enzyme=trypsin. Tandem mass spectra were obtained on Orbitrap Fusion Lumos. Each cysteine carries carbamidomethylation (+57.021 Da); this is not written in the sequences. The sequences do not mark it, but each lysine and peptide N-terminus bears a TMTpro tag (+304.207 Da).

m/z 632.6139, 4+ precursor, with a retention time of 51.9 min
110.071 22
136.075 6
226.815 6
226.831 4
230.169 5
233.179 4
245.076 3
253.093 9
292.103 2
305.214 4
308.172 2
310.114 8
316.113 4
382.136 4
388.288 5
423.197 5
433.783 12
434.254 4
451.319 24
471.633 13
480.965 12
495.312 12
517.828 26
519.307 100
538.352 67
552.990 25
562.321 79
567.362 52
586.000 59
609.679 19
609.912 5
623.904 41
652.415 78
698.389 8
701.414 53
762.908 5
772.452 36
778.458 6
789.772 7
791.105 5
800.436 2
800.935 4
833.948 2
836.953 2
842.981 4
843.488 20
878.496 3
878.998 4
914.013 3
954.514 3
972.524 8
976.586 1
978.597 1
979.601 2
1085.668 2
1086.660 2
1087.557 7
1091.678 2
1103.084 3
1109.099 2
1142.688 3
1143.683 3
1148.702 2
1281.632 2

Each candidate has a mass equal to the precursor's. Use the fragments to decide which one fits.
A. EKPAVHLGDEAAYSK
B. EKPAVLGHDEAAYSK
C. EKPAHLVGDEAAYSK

B, that is, EKPAVLGHDEAAYSK. Ion types: b and y; matched: 20 for A, 23 for B and 19 for C.

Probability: 0.99
Peak assignments: b9^3 = 519.307; b10^3 = 562.321; b7^2 = 652.415; y2 = 538.352; b11^3 = 586.000; y3 = 701.414; b5^2 = 567.362; b6^2 = 623.904; y4 = 772.452; b4^2 = 517.828; y1 = 451.319; immonium H = 110.071; y5 = 843.488; b12^3 = 609.679; b2^2 = 433.783; b8^3 = 480.965; int(HD) = 253.093; int(GHD) = 310.114; y6 = 972.524; y7 = 1087.557; immonium Y = 136.075; b9^2 = 778.458; int(LGHD) = 423.197; whole tag = 305.214; b11^2 iso1 = 878.998; b1 = 434.254; int(HDE) = 382.136; int(DEA) = 316.113; b10^2 = 842.981; b11^2 = 878.496; b12^2 = 914.013; y6-H2O = 954.514; int(DE) = 245.076; y9 = 1281.632; int(LGH) = 308.172